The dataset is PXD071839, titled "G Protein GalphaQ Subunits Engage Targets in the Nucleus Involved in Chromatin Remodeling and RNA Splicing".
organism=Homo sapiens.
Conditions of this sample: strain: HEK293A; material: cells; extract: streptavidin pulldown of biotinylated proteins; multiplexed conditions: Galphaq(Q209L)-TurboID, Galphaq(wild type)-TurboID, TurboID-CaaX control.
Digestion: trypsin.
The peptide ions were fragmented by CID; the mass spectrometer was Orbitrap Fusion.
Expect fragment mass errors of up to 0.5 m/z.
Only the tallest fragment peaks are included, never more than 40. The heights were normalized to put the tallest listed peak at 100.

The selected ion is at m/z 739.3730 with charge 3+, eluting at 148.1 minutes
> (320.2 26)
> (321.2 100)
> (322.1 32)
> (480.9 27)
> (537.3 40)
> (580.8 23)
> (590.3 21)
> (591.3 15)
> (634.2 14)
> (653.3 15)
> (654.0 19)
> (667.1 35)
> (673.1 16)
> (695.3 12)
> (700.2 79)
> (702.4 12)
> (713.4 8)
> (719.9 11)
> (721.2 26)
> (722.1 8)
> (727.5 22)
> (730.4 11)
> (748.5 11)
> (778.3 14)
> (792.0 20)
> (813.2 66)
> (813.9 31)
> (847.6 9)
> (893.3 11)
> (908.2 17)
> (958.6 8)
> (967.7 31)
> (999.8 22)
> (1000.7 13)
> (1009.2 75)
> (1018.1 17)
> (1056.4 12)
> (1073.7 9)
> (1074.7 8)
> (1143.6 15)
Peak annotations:
m/z 634.2: y(5)
m/z 721.2: y(6)
m/z 778.3: y(7)
m/z 893.3: y(8)
m/z 1056.4: y(9)
m/z 1143.6: y(10)
m/z 847.6: b(6)
m/z 480.9: b(7)^2
m/z 1073.7: b(8)
m/z 537.3: b(8)^2
m/z 580.8: b(9)^2
m/z 719.9: b(11)^2
m/z 748.5: b(12)^2
m/z 792.0: b(13)^2
m/z 967.7: b(16)^2
m/z 1018.1: b(17)^2
m/z 653.3: b(10)-H2O^2
m/z 958.6: b(16)-H2O^2
m/z 1009.2: b(17)-H2O^2
m/z 722.1: y(6) M+1
m/z 1074.7: b(8) M+1
What it could be:
  [+304.2071]-LSDGGLLLSYDGSSYTTY	90%
Modified residues: a TMTpro tag on the N-terminus
Formula: C93[13C]7H151N19[15N]2O35
Matched intensity: 42%
Source protein: Acetyl-CoA carboxylase 1 (ACACA, Q13085)
Position in protein: 709-726
Species: Homo sapiens
Neutral mass: 2215.097 Da
Specificity: one end was not made by the enzyme
Order not fixed by the main ion series: L1-L6, S14-T16